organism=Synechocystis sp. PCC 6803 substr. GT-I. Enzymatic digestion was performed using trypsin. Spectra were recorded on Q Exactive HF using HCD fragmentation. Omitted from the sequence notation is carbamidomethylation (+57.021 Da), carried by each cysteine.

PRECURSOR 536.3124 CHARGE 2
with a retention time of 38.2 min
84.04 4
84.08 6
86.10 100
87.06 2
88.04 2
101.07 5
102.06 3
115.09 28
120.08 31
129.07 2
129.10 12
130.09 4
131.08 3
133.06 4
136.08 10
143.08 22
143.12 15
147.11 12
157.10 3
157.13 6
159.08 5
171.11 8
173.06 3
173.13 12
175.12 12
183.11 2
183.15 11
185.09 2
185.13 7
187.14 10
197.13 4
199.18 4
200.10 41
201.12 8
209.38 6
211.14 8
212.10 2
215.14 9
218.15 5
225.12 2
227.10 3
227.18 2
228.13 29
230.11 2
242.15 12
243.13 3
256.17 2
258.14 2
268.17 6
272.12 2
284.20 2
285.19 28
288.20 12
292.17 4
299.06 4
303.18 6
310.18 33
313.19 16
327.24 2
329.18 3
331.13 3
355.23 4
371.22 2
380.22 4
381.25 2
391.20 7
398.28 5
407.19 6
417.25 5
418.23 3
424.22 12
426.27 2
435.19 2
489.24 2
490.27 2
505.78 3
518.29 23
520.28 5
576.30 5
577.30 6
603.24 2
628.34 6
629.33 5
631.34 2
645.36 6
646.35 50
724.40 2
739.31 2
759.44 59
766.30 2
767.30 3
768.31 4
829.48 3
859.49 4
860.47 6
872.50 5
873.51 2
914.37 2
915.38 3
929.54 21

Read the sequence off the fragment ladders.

Precursor m/z 536.3124 at 2+ works out to 1070.610 Da neutral mass.

Start at 19.018 (water plus a proton) and follow the y series from the C-terminus:
y1 175.12: +156.10 = R
y2 288.20: +113.08 = L/I
y3 417.25: +129.05 = E
y4 518.29: +101.04 = T
y5 646.35: +128.06 = Q
y6 759.44: +113.09 = L/I
y8 929.54: +170.10 = a gap consistent with A + V, or G + L/I
Subtracting the last y ion from MH+: 142.08 = perhaps A + A

The b ions, taken from the N-terminus, build up from a proton (1.007):
b2 143.08: +142.07 = perhaps A + A
b3 200.10: +57.02 = G
b4 313.19: +113.09 = L/I
b5 426.27: +113.08 = L/I

So far the sequence reads [142.07 Da]GLLQTELR, with masses in place of the unread parts. I and L are not distinguished.

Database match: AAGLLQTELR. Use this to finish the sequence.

142.07: AA, 142.074 by calculation
The peptide's calculated mass is 1070.608 Da.

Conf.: 99%
Assigned peaks:
- 175.12: y1 +R
- 288.20: y2 +L
- 417.25: y3 +E
- 518.29: y4 +T
- 646.35: y5 +Q
- 759.44: y6 +L
- 380.22: y6^2
- 929.54: y8 +GL
- 143.08: b2 +AA
- 200.10: b3 +G
- 313.19: b4 +L
- 426.27: b5 +L
- 628.34: y5-H2O
- 629.33: y5-NH3
- 371.22: y6-H2O^2
- 115.09: a2
- 285.19: a4
- 398.28: a5
- 129.07: internal AG
- 143.12: internal GL-CO
- 171.11: internal GL
- 199.18: internal LL-CO
- 212.10: internal QT-H2O
- 215.14: internal EL-CO
- 225.12: internal EL-H2O
- 227.18: internal LL
- 230.11: internal QT
- 242.15: internal LQ
- 243.13: internal EL
- 284.20: internal GLL
- 355.23: internal LLQ
- 84.04: immonium E-H2O
- 86.10: immonium L/I
- 101.07: immonium Q
- 102.06: immonium E